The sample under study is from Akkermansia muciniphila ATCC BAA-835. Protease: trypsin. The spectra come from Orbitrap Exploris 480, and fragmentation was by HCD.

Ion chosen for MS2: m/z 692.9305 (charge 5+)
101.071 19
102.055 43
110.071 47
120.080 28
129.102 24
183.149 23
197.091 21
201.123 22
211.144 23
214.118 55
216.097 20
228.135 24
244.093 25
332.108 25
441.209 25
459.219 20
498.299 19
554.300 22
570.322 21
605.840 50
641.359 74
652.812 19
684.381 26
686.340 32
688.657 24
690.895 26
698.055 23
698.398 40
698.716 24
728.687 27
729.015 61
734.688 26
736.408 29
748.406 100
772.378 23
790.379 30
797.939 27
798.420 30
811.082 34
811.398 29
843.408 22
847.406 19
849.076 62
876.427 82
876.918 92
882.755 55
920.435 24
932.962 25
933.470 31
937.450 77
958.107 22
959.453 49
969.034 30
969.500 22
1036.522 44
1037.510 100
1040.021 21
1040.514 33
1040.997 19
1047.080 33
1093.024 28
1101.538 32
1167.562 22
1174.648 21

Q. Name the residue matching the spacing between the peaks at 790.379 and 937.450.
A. The difference is 147.071, which corresponds to phenylalanine (F), residue mass 147.068.

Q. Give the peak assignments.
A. 790.379 = y7, 937.450 = y8 +F, 1036.522 = y9 +V, 1167.562 = y10 +M, 652.812 = y11++ +H, 847.406 = y14++ +FLE, 959.453 = y16++ +SH, 1037.510 = y18++ +GV, 1101.538 = y19++ +Q, 734.688 = y19+++, 772.378 = y20+++ +I, 849.076 = y22+++ +DD, 882.755 = y23+++ +T, 214.118 = b2 +VN, 459.219 = b5 +TGS, 686.340 = b7 +LN, 129.102 = y1-H2O, 920.435 = y8-NH3, 1093.024 = y19-NH3++, 197.091 = b2-NH3, 441.209 = b5-H2O, 554.300 = b6-H2O, 332.108 = internal-TDD, 101.071 = imm(Q), 102.055 = imm(E), 110.071 = imm(H), 120.080 = imm(F)

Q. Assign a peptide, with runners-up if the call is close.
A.
1) VNTGSLNETDDIQGVSHFLEHMVFNGSTHFK (prob. 99%)

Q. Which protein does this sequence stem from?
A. Peptidase M16 domain protein (Amuc_0576, B2UPD6), residues 43 to 73.

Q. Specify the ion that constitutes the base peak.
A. The peak at m/z 1037.510 is assigned to y18++, which represents the last 18 residues (GVSHFLEHMVFNGSTHFK), charge 2+.

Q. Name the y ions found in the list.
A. y7, y8, y9, y10, y11, y14, y16, y18, y19, y20, y22 and y23.

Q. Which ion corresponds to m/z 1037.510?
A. The peak at m/z 1037.510 is the ion y18++, which here means the last 18 residues (GVSHFLEHMVFNGSTHFK), charge 2+.